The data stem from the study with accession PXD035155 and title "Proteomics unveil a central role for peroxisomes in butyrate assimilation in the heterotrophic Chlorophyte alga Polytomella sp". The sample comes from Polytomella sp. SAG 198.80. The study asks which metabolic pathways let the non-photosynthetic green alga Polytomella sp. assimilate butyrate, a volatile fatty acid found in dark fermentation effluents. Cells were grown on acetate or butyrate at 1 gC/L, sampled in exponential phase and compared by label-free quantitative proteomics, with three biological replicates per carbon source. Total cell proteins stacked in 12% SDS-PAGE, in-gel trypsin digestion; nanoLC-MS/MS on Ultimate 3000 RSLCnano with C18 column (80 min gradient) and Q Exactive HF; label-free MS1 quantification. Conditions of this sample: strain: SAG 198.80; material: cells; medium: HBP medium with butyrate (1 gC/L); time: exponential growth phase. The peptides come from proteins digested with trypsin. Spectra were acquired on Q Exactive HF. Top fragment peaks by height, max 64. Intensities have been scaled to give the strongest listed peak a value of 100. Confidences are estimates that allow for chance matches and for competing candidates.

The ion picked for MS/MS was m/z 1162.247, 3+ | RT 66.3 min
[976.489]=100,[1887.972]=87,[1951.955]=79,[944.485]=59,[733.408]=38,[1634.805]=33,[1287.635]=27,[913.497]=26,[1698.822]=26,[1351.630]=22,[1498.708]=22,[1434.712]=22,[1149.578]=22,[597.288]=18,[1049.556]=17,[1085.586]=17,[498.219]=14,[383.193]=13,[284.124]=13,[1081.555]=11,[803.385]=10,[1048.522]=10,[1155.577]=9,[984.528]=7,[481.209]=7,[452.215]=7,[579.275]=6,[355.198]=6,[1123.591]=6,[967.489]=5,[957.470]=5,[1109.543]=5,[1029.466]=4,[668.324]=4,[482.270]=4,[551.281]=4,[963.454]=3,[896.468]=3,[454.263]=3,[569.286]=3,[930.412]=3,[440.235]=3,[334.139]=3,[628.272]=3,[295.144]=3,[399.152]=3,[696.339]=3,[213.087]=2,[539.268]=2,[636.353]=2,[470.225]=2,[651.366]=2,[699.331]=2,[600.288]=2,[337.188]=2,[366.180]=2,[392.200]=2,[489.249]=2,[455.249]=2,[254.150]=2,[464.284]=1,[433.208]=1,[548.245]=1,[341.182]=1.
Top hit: DVPDAVVDAFFFPIPGVSLFSDTAPM(ox)PPVHQR
Probability: 90%
Molecular formula: C162H238N38O46S
Monoisotopic mass: 3483.7173 Da
Share of listed intensity explained: 84%
Backbone bonds with an ion: 13 of 31
Protein: 3-hydroxyisobutyryl-CoA hydrolase (PPAR00522_LOCUS14719, A0A7S0YNW8)
Protein positions: 364-395
Precursor neutral mass: 3483.719 Da
Order not fixed by the main ion series: D1-A5, V7-F12, P13-I14, P15-V17, S18-L19, S21-D22, P25-M26, P28-V29, H30-R32
Interpreted peaks: int. PD = 213.087; int. PGV = 254.150; int. PDA = 284.124; int. FF = 295.144; int. DAF = 334.139; int. PGVS = 341.182; int. AFF = 366.180; int. VPDA = 383.193; int. VDAF = 433.208; y3 = 440.235; int. PGVSL = 454.263; int. PIPGV = 464.284; a5 = 470.225; int. DAFF = 481.209; y8++ = 489.249; b5 = 498.219; b6-H2O = 579.275; b6 = 597.288; y5 = 636.353; y6 = 733.408; y8-CH4SO = 913.497; y18-CH4SO++ = 944.485; y18-H2O++ = 967.489; y18++ = 976.489; y9-CH4SO = 984.528; y9 = 1048.522; y20-CH4SO++ = 1049.556; y20++ = 1081.555; y10-CH4SO = 1085.586; y10 = 1149.578; y12-CH4SO = 1287.635; y12 = 1351.630; y13-CH4SO = 1434.712; y13 = 1498.708; y15 = 1698.822; y18-CH4SO = 1887.972; y18 = 1951.955